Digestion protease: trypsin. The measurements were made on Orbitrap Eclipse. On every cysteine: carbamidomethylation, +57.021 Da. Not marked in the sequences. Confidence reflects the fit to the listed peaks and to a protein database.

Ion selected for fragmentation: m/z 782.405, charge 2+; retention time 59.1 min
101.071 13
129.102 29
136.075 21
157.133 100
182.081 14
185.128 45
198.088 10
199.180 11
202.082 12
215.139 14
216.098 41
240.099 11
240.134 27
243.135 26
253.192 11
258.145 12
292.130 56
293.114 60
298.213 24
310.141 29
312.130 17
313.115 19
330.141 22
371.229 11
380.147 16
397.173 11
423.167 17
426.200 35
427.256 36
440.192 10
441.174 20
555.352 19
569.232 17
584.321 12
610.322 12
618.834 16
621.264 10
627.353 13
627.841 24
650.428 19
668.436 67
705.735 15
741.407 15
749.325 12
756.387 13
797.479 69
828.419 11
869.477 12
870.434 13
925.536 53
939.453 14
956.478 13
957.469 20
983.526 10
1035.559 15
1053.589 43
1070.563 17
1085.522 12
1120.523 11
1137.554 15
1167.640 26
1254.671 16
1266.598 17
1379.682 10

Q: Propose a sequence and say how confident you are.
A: ALIEKLEQQNSQY
ID confidence: 0.99

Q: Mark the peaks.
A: Imm-Q = 101.071; Imm-Y = 136.075; a_2 = 157.133; y_1 = 182.081; b_2 = 185.128; int SQ-H2O = 198.088; int NS = 202.082; int IE-CO = 215.139; int SQ = 216.098; int EK-H2O = 240.134; int IE = 243.135; int EK = 258.145; y_2-H2O = 292.130; y_2-NH3 = 293.114; b_3 = 298.213; y_2 = 310.141; int QNS-H2O = 312.130; int QNS = 330.141; int IEK = 371.229; y_3-NH3 = 380.147; y_3 = 397.173; b_4 = 427.256; b_5 = 555.352; b_10++ = 584.321; b_11-H2O++ = 618.834; y_5-H2O = 621.264; b_11++ = 627.841; b_6-H2O = 650.428; b_6 = 668.436; y_6-H2O = 749.325; b_7 = 797.479; b_8 = 925.536; b_9 = 1053.589; y_9-NH3 = 1120.523; y_9 = 1137.554; b_10 = 1167.640; b_11 = 1254.671; y_10 = 1266.598; y_11 = 1379.682